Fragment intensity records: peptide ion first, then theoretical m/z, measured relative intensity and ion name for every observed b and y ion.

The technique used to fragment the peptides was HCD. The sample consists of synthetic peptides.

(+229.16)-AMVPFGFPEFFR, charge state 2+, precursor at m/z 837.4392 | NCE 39
1373.671 = 5.0 "y11"; 1242.631 = 6.0 "y10"; 1205.623 = 2.0 "b9"; 1143.562 = 38.0 "y9"; 1046.509 = 3.0 "y8"; 979.527 = 8.0 "b7"
899.441 = 4.0 "y7"; 842.420 = 2.0 "y6"; 832.459 = 10.0 "b6"; 775.437 = 3.0 "b5"; 695.351 = 8.0 "y5"; 531.316 = 57.0 "b3"
469.256 = 15.0 "y3"; 432.248 = 100.0 "b2"; 322.187 = 3.0 "y2"; 301.207 = 47.0 "b1"; 175.119 = 19.0 "y1"

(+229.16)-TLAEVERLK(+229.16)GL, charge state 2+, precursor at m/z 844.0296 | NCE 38
1356.841 = 4.0 "y10"; 1243.757 = 4.0 "y9"; 1172.720 = 1.0 "y8"; 1043.677 = 3.0 "y7"; 1028.594 = 1.0 "b7"; 872.493 = 3.0 "b6"
815.566 = 3.0 "y5"; 778.482 = 4.0 "b10^2"; 749.971 = 4.0 "b9^2"; 678.924 = 1.0 "y10^2"; 659.465 = 3.0 "y4"; 644.382 = 6.0 "b4"
546.381 = 3.0 "y3"; 522.342 = 1.0 "y7^2"; 515.339 = 100.0 "b3"; 444.302 = 64.0 "b2"; 331.218 = 10.0 "b1"

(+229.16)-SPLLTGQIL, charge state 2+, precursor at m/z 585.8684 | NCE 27
926.551 = 100.0 "b7"; 798.492 = 11.0 "b6"; 741.471 = 21.0 "b5"; 640.423 = 71.0 "b4"; 527.339 = 14.0 "b3"; 245.186 = 23.0 "y2"

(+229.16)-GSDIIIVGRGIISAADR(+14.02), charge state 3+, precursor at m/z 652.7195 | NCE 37
927.571 = 3.0 "b7"; 884.512 = 20.0 "b16^2"; 835.483 = 2.0 "y16^2"; 828.503 = 17.0 "b6"; 826.998 = 5.0 "b15^2"; 816.457 = 15.0 "y8"
791.967 = 9.0 "y15^2"; 791.480 = 5.0 "b14^2"; 759.436 = 3.0 "y7"; 755.961 = 5.0 "b13^2"; 734.454 = 17.0 "y14^2"; 715.419 = 33.0 "b5"
712.445 = 3.0 "b12^2"; 677.912 = 3.0 "y13^2"; 655.903 = 4.0 "b11^2"; 646.352 = 15.0 "y6"; 602.335 = 27.0 "b4"; 599.361 = 2.0 "b10^2"
570.851 = 12.0 "b9^2"; 564.828 = 2.0 "y11^2"; 533.268 = 11.0 "y5"; 515.294 = 3.0 "y10^2"; 489.251 = 38.0 "b3"; 446.236 = 4.0 "y4"
375.199 = 1.0 "y3"; 374.224 = 2.0 "b2"; 304.162 = 2.0 "y2"; 287.192 = 8.0 "b1"; 189.135 = 100.0 "y1"

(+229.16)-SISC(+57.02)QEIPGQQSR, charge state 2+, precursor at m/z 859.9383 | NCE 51
934.450 = 12.0 "b6"; 914.469 = 1.0 "y8"; 805.408 = 18.0 "b5"; 785.426 = 7.0 "y7"; 677.349 = 21.0 "b4"; 672.342 = 20.0 "y6"
575.290 = 3.0 "y5"; 517.318 = 35.0 "b3"; 430.286 = 36.0 "b2"; 390.210 = 6.0 "y3"; 317.202 = 100.0 "b1"; 262.151 = 12.0 "y2"
175.119 = 38.0 "y1"

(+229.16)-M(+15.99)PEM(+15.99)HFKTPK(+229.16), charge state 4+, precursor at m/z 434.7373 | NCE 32
849.540 = 2.0 "y5"; 750.336 = 3.0 "b4"; 702.471 = 5.0 "y4"; 680.368 = 1.0 "y9^2"; 632.307 = 3.0 "b8^2"; 603.301 = 10.0 "b3"
581.783 = 13.0 "b7^2"; 574.376 = 9.0 "y3"; 567.321 = 5.0 "y7^2"; 493.803 = 14.0 "y6^2"; 473.328 = 100.0 "y2"; 454.225 = 3.0 "b9^3"
453.915 = 2.0 "y9^3"; 444.201 = 8.0 "b5^2"; 425.273 = 5.0 "y5^2"; 421.874 = 7.0 "b8^3"; 378.549 = 5.0 "y7^3"; 377.206 = 35.0 "b1"
376.276 = 63.0 "y1"; 351.739 = 2.0 "y4^2"; 329.538 = 6.0 "y6^3"; 287.692 = 5.0 "y3^2"; 237.168 = 91.0 "y2^2"

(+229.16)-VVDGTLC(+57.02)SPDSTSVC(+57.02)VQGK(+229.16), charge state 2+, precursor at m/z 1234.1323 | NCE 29
1924.931 = 30.9 "y16"; 1906.909 = 6.2 "b16"; 1867.909 = 2.5 "y15"; 1807.840 = 4.9 "b15"; 1766.861 = 8.6 "y14"; 1653.777 = 19.8 "y13"
1647.810 = 8.6 "b14"; 1548.741 = 4.9 "b13"; 1493.747 = 25.9 "y12"; 1461.709 = 6.2 "b12"; 1406.715 = 48.1 "y11"; 1360.662 = 4.9 "b11"
1273.630 = 37.0 "b10"; 1194.635 = 44.4 "y9"; 1158.603 = 2.5 "b9"; 1107.603 = 7.4 "y8"; 1070.017 = 2.5 "y18^2"; 1061.550 = 35.8 "b8"
1006.555 = 18.5 "y7"; 974.518 = 25.9 "b7"; 919.523 = 9.9 "y6"; 820.455 = 33.3 "y5"; 814.487 = 25.9 "b6"; 703.861 = 1.2 "y11^2"
701.403 = 23.5 "b5"; 660.424 = 12.3 "y4"; 600.355 = 7.4 "b4"; 561.356 = 30.9 "y3"; 543.334 = 100.0 "b3"; 433.297 = 30.9 "y2"
428.307 = 24.7 "b2"; 376.276 = 13.6 "y1"; 329.239 = 29.6 "b1"

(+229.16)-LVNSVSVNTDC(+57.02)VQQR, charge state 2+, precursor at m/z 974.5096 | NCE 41
1605.765 = 4.0 "y14"; 1506.697 = 6.0 "y13"; 1392.654 = 6.0 "y12"; 1305.622 = 3.0 "y11"; 1258.684 = 5.0 "b10"; 1206.553 = 11.0 "y10"
1143.657 = 1.0 "b9"; 1119.521 = 4.0 "y9"; 1042.609 = 6.0 "b8"; 1020.453 = 7.0 "y8"; 928.567 = 5.0 "b7"; 906.410 = 5.0 "y7"
829.498 = 26.0 "b6"; 805.362 = 8.0 "y6"; 742.466 = 22.0 "b5"; 690.335 = 72.0 "y5"; 643.398 = 41.0 "b4"; 556.366 = 37.0 "b3"
530.305 = 8.0 "y4"; 442.323 = 35.0 "b2"; 431.236 = 7.0 "y3"; 343.254 = 100.0 "b1"; 303.178 = 9.0 "y2"; 175.119 = 44.0 "y1"

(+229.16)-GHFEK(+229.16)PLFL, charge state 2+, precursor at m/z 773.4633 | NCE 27
1259.735 = 4.0 "y8"; 1122.676 = 9.0 "y7"; 1057.620 = 10.0 "b5"; 975.608 = 6.0 "y6"; 846.565 = 16.0 "y5"; 707.916 = 100.0 "b8^2"
700.362 = 18.0 "b4"; 634.382 = 57.0 "b7^2"; 630.371 = 8.0 "y8^2"; 577.840 = 3.0 "b6^2"; 571.319 = 9.0 "b3"; 529.313 = 56.0 "b5^2"
489.307 = 10.0 "y4"; 424.251 = 16.0 "b2"; 287.192 = 11.0 "b1"; 279.170 = 2.0 "y2"

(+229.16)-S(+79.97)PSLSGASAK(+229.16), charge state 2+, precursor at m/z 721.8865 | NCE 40
1046.604 = 74.0 "y9"; 949.552 = 18.0 "y8"; 862.520 = 27.0 "y7"; 749.435 = 84.0 "y6"; 662.403 = 54.0 "y5"; 605.382 = 22.0 "y4"
534.345 = 57.0 "y3"; 447.313 = 41.0 "y2"; 431.763 = 4.0 "y7^2"; 397.169 = 100.0 "b1"; 376.276 = 97.0 "y1"

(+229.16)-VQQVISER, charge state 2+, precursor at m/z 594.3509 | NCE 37
884.540 = 16.0 "b6"; 859.463 = 49.0 "y7"; 797.508 = 32.0 "b5"; 731.405 = 12.0 "y6"; 684.424 = 67.0 "b4"; 603.346 = 10.0 "y5"
504.278 = 13.0 "y4"; 457.297 = 28.0 "b2"; 391.194 = 9.0 "y3"; 329.239 = 26.0 "b1"; 304.162 = 5.0 "y2"; 175.119 = 100.0 "y1"

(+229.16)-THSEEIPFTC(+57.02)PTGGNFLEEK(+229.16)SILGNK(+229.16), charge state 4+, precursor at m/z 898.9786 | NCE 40
1475.883 = 3.0 "y9"; 1346.841 = 3.0 "y8"; 1271.647 = 2.0 "b9"; 1217.798 = 2.0 "y7"; 1212.154 = 2.0 "y18^2"; 1170.599 = 3.0 "b8"
1161.630 = 3.0 "y17^2"; 1081.615 = 20.0 "y16^2"; 1033.088 = 8.0 "y15^2"; 1023.531 = 2.0 "b7"; 982.565 = 9.0 "y14^2"; 954.054 = 4.0 "y13^2"
926.478 = 55.0 "b6"; 925.543 = 3.0 "y12^2"; 868.522 = 5.0 "y11^2"; 860.540 = 11.0 "y6"; 815.393 = 7.0 "b12^2"; 813.394 = 100.0 "b5"
794.987 = 6.0 "y10^2"; 773.508 = 5.0 "y5"; 738.445 = 9.0 "y9^2"; 721.412 = 1.0 "y16^3"; 684.351 = 23.0 "b4"; 673.924 = 6.0 "y8^2"
660.424 = 19.0 "y4"; 609.403 = 5.0 "y7^2"; 555.309 = 8.0 "b3"; 547.340 = 24.0 "y3"; 512.269 = 3.0 "b7^2"; 490.319 = 4.0 "y2"
468.277 = 14.0 "b2"; 463.743 = 9.0 "b6^2"; 407.201 = 47.0 "b5^2"; 376.276 = 22.0 "y1"; 342.679 = 16.0 "b4^2"; 331.218 = 7.0 "b1"
278.158 = 7.0 "b3^2"; 234.642 = 5.0 "b2^2"

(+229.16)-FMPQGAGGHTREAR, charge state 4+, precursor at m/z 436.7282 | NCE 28
790.412 = 1.0 "b5"; 733.390 = 2.0 "b4"; 618.813 = 6.0 "y12^2"; 605.332 = 1.0 "b3"; 570.287 = 11.0 "y11^2"; 508.279 = 64.0 "b2"
506.258 = 100.0 "y10^2"; 477.747 = 12.0 "y9^2"; 442.228 = 24.0 "y8^2"; 413.718 = 2.0 "y7^2"; 412.878 = 11.0 "y12^3"; 377.239 = 23.0 "b1"
337.841 = 2.0 "y10^3"; 318.834 = 2.0 "y9^3"; 295.155 = 2.0 "y8^3"; 246.156 = 8.0 "y2"; 175.119 = 3.0 "y1"